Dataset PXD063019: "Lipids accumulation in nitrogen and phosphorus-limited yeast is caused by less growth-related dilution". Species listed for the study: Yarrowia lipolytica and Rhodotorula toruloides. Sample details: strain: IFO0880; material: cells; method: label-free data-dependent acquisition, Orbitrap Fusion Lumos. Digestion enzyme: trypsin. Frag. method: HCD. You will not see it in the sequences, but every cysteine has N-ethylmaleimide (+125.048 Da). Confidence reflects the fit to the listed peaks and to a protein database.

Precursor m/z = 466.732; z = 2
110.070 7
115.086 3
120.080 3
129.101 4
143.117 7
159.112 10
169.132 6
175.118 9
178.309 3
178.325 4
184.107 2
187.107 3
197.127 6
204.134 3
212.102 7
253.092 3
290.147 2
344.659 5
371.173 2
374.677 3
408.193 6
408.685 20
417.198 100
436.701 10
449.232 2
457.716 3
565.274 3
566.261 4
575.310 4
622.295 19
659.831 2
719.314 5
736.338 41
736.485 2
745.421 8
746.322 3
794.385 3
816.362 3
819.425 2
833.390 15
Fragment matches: y1 = 175.118 | y2 = 290.147 | y4 = 565.274 | y5 = 622.295 | y6 = 736.338 | y7 = 833.390 | y7 2+ = 417.198 | b2 = 197.127 | y6-NH3 = 719.314 | y7-NH3 = 816.362 | y7-H2O 2+ = 408.193 | y7-NH3 2+ = 408.685 | a2 = 169.132 | internal PN-CO = 184.107 | internal PN = 212.102 | immonium F = 120.080
Matches:
  VPNGFQDR - 0.99
PTMs: none
Formula: C40H61N13O13
Calculated monoisotopic mass: 931.4512 Da
Backbone bonds with an ion: 6 of 7
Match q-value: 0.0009
Order taken from the database: F5-Q6